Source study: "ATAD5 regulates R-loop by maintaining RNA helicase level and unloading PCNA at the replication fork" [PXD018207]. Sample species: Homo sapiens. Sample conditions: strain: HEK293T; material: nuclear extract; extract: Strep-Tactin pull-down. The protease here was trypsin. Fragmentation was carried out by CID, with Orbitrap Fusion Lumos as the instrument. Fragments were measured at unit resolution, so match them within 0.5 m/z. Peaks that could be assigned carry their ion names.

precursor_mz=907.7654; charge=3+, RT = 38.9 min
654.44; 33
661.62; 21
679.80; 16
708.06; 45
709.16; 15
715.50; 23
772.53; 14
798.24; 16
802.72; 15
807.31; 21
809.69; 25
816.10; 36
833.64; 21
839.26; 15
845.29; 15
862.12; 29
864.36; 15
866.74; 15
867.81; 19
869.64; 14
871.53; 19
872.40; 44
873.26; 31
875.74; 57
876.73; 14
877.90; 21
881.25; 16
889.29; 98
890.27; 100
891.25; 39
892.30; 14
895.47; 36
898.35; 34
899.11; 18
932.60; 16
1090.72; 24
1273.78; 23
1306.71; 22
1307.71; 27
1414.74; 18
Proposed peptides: not identified
Precursor neutral mass: 2720.274 Da